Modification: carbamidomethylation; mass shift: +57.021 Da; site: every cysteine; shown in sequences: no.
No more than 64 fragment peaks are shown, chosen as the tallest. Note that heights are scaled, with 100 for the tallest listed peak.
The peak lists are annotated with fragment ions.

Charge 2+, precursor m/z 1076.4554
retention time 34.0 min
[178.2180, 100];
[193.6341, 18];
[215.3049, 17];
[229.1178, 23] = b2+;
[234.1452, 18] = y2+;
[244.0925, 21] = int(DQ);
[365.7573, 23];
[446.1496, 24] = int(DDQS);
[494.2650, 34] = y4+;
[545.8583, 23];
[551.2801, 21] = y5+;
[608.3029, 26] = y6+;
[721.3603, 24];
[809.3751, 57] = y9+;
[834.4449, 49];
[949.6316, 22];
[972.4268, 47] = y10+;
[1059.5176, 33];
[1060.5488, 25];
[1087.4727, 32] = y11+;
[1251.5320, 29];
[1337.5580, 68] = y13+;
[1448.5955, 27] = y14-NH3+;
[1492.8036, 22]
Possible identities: {"IDDQSQQSYDYGGSGGPYSK": "90%"}
Modified residues: none
Intensity explained: 51%
Bonds covered: 9 of 19
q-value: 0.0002
Species: Homo sapiens
Neutral mass: 2150.896 Da
Peptide ends: one end was not made by the enzyme
Order not fixed by the main ion series: I1-D2, D3-Q7, S8-Y9, G12-S14, P17-Y18, S19-K20

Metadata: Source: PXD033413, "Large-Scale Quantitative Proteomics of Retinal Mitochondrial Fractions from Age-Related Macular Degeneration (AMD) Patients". The sample material stems from Homo sapiens. Experimental condition: material: retinal pigment epithelium, organelle-enriched fraction; clinical group: early AMD (Minnesota Grading System stage 2). Peptides were generated by digestion with trypsin. What were the spectra measured on? Orbitrap Fusion Lumos.